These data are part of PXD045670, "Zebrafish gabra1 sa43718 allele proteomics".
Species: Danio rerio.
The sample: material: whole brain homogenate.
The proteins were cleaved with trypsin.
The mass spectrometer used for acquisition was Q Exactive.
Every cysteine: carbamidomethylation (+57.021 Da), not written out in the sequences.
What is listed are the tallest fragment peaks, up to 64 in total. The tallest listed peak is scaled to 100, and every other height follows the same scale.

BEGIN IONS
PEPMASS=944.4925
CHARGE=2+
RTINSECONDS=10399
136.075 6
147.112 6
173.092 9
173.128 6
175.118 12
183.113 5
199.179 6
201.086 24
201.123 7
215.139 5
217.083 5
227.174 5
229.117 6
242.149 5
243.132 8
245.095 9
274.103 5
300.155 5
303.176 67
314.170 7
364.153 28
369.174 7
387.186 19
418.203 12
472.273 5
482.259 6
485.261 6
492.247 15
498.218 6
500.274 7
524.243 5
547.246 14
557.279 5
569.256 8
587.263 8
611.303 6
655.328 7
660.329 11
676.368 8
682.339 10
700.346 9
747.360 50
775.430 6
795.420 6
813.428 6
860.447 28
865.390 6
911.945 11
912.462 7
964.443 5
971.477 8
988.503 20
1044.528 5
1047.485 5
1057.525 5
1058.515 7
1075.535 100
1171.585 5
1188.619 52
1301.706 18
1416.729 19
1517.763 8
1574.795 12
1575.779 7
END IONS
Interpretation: SIELPCIASGYPNPTIR
Match probability: 0.45
Could also be: IDRLETLCRALQDER (0.25); none of these (0.30)
The evidence is split between these peptides.
Precursor neutral mass: 1886.970 Da
Fragment assignments under the best match: {"175.118": "y1", "860.447": "y7", "1075.535": "y10", "1188.619": "y11", "201.123": "b2", "700.346": "b6", "813.428": "b7", "971.477": "b9", "1057.525": "y10-18", "1058.515": "y10-17", "1171.585": "y11-17", "183.113": "b2-18", "795.420": "b7-18", "173.128": "a2", "136.075": "immonium Y"}